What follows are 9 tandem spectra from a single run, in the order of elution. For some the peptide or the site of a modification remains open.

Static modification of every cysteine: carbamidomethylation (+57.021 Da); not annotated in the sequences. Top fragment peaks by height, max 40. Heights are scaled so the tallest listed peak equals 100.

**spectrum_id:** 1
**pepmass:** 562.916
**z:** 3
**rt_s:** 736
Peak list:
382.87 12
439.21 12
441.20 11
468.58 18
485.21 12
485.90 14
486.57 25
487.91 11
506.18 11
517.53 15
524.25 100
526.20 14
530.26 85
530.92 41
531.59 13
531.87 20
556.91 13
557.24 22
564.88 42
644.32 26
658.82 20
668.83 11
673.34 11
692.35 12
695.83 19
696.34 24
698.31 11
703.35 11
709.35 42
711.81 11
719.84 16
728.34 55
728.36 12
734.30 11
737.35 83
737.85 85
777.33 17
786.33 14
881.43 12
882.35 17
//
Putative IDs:
1. EGPGHHHKPGLGEGT[Phospho]P (confidence 60%)
Explained peaks:
mz,ion
695.83,b14++
786.33,b15++ +T[Phospho]
709.35,y8-H3PO4
734.30,b7-H2O
658.82,b13-NH3++
737.35,b15-H3PO4++
777.33,b15-H2O++
530.26,precursor-H3PO4+++
556.91,precursor-H2O+++
557.24,precursor-NH3+++
737.85,b15-H3PO4++ M+1

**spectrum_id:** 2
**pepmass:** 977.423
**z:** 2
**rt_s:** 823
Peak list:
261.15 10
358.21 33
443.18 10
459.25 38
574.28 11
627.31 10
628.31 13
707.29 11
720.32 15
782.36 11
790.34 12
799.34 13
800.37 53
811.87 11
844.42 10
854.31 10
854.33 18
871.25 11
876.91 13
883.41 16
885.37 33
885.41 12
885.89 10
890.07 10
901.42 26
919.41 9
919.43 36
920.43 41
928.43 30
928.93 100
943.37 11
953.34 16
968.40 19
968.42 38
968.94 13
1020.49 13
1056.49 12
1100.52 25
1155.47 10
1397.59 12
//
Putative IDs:
1. S[Phospho]PSKSSAEAQTPEDTPNK (confidence 40%)
2. SPSKS[Phospho]SAEAQTPEDTPNK (confidence 35%)
3. SPSKSS[Phospho]AEAQTPEDTPNK (confidence 10%)
4. SPS[Phospho]KSSAEAQTPEDTPNK (confidence 5%)
Positional isomers that this scan does not fully resolve.
Explained peaks (best match):
mz,ion
261.15,y2 +NK
358.21,y3 +P
459.25,y4 +T
574.28,y5 +D
800.37,y7 +PE
901.42,y8 +T
1100.52,y10 +AQ
854.33,b8
782.36,y7-H2O
883.41,y8-H2O
885.41,y17-NH3++
627.31,b7-H3PO4
707.29,b7-H2O
1056.49,b11-H3PO4
928.43,precursor-H3PO4++
968.42,precursor-H2O++
443.18,internal-TPED

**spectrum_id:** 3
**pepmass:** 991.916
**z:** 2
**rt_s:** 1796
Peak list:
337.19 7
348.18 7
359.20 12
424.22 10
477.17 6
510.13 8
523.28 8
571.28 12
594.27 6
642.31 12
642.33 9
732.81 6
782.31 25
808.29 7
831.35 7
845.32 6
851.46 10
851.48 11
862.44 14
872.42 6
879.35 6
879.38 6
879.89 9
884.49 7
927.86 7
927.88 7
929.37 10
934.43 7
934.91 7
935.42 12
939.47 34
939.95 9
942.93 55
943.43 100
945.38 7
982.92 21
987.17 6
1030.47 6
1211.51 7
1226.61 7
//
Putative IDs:
1. KPES[Phospho]PYGNLCDAPDSPR (confidence 75%)
2. KPESPY[Phospho]GNLCDAPDSPR (confidence 25%)
Positional isomers that this scan does not fully resolve.
Explained peaks (best match):
mz,ion
359.20,y3 +SPR
571.28,y5 +PD
642.33,y6 +A
1030.47,y9 +LCD
879.35,y15++
927.86,y16++ +P
782.31,b6
337.19,b3-H2O
424.22,b4-H3PO4
942.93,precursor-H3PO4++
982.92,precursor-H2O++
943.43,precursor-H3PO4++ M+1

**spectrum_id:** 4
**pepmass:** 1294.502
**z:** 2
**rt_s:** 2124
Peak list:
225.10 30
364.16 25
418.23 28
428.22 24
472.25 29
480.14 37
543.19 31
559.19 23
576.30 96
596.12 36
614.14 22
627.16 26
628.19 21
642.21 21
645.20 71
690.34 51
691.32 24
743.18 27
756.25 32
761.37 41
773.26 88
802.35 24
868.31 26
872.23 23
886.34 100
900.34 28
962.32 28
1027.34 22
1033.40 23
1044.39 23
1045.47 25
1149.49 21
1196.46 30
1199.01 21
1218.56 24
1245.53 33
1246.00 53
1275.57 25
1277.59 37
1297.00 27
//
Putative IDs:
1. DDS[Phospho]DTEQIAEEGDDNLANSASPSK (confidence 70%)
2. DDSDT[Phospho]EQIAEEGDDNLANSASPSK (confidence 20%)
Positional isomers that this scan does not fully resolve.
Explained peaks (best match):
mz,ion
418.23,y4
576.30,y6 +SA
690.34,y7 +N
761.37,y8 +A
1218.56,y12
1275.57,y13 +G
614.14,b5
743.18,b6 +E
596.12,b5-H2O
645.20,b6-H3PO4
773.26,b7-H3PO4
886.34,b8-H3PO4
1245.53,precursor-H3PO4++

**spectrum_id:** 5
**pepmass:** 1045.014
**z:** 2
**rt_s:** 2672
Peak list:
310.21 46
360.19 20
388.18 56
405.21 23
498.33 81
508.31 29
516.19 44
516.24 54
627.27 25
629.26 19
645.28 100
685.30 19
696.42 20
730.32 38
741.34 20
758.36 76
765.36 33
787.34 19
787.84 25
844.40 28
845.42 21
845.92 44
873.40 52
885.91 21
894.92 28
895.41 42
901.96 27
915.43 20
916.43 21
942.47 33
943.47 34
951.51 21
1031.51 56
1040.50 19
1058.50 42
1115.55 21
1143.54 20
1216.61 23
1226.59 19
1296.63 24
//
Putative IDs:
1. STAQQELDGKPAS[Phospho]PTPVIVA (confidence 98%)
Backbone bonds with an ion: 9 of 19
Explained peaks:
mz,ion
498.33,y5
696.42,y7 +PT
1031.51,y10 +PAS[Phospho]
1216.61,y12 +GK
388.18,b4
516.24,b5 +Q
645.28,b6 +E
758.36,b7 +L
873.40,b8 +D
1058.50,b10 +GK
1226.59,b12 +PA
845.42,y8-H2O
942.47,y18-NH3++
627.27,b6-H2O
741.34,b7-NH3
1040.50,b10-H2O
787.34,b15-H2O++
787.84,b15-NH3++
885.91,b17-NH3++
901.96,b18-H3PO4++
951.51,b19-H3PO4++
310.21,internal-PVI
508.31,internal-PTPVI

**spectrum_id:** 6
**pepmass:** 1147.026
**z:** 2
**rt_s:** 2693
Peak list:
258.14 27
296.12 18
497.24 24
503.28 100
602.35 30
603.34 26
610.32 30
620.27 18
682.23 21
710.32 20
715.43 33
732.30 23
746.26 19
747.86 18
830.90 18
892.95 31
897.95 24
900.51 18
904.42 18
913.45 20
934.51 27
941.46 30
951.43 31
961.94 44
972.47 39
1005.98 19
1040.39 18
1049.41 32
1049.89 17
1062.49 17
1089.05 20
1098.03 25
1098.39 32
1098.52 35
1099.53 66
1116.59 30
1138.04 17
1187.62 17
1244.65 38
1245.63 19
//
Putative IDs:
1. IAEGPS[Phospho]PTSEGASEANLVDLQK (confidence 65%)
2. IAEGPSPTS[Phospho]EGASEANLVDLQK (confidence 20%)
3. IAEGPSPT[Phospho]SEGASEANLVDLQK (confidence 15%)
Positional isomers that this scan does not fully resolve.
Explained peaks (best match):
mz,ion
503.28,y4
602.35,y5 +V
715.43,y6 +L
900.51,y8 +AN
1116.59,y10 +SE
1187.62,y11 +A
1244.65,y12 +G
961.94,y18++
732.30,b7
1049.41,b10 +TSE
258.14,y2-NH3
904.42,y17-H2O++
941.46,y19-H3PO4++
1005.98,y20-H3PO4++
951.43,b10-H3PO4
1098.03,precursor-H3PO4++
1138.04,precursor-H2O++

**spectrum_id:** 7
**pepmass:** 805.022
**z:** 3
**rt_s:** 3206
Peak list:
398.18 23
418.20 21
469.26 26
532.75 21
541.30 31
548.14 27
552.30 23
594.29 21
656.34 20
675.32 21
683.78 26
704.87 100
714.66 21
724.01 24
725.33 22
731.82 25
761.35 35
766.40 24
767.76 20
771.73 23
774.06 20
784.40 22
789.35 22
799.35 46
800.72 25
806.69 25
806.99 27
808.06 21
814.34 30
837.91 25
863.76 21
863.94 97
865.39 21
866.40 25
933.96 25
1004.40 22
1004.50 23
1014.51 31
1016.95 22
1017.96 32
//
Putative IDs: no confident match

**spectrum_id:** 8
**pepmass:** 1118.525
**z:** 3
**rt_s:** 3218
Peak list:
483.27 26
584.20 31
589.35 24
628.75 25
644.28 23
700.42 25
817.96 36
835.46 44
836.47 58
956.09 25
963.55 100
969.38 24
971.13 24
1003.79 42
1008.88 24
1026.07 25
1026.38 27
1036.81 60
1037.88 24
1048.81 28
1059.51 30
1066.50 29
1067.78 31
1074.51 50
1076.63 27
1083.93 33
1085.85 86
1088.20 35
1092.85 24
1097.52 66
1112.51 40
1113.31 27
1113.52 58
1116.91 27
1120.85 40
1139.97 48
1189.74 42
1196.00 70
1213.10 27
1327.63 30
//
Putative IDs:
1. GSYM[Oxidation]EVEDNRS[Phospho]QVETDDLILKPGVVHVID (confidence 50%)
2. GSYM[Oxidation]EVEDNRSQVET[Phospho]DDLILKPGVVHVID (confidence 20%)
3. GS[Phospho]YM[Oxidation]EVEDNRSQVETDDLILKPGVVHVID (confidence 10%)
Positional isomers that this scan does not fully resolve.
Explained peaks (best match):
mz,ion
483.27,y4
835.46,y8
963.55,y9 +K
1076.63,y10 +L
1189.74,y11 +I
584.20,b5
1026.38,b17++
1196.00,b20++ +LIL
700.42,y13-H2O++
1327.63,y23-NH3++
1085.85,precursor-H3PO4+++
1112.51,precursor-H2O+++

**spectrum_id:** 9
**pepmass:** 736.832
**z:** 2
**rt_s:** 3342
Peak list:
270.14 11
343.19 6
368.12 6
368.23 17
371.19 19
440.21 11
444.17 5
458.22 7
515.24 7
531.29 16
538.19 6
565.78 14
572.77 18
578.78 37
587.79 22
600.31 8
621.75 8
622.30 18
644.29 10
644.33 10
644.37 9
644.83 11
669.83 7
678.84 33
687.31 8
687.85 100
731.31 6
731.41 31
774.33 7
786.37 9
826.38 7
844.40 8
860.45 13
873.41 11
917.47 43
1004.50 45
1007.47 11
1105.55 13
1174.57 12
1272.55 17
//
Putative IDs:
1. SLS[Phospho]TSGESLYHVL (confidence 99%)
Backbone bonds with an ion: 10 of 12
Explained peaks:
mz,ion
368.23,y3 +HVL
531.29,y4 +Y
644.37,y5 +L
731.41,y6 +S
860.45,y7 +E
917.47,y8 +G
1004.50,y9 +S
1105.55,y10 +T
1272.55,y11 +S[Phospho]
368.12,b3 +SLS[Phospho]
621.75,b11++
1174.57,y11-H3PO4
587.79,y11-H3PO4++
644.33,y12-H3PO4++
270.14,b3-H3PO4
371.19,b4-H3PO4
458.22,b5-H3PO4
538.19,b5-H2O
515.24,b6-H3PO4
644.29,b7-H3PO4
731.31,b8-H3PO4
844.40,b9-H3PO4
1007.47,b10-H3PO4
572.77,b11-H3PO4++
622.30,b12-H3PO4++
687.85,precursor-H3PO4++
644.83,y12-H3PO4++ M+1

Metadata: The origin of the sample is Homo sapiens. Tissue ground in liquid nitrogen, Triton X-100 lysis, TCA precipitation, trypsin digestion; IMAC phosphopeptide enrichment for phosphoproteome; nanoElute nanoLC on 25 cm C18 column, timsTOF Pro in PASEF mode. Cleaved with trypsin.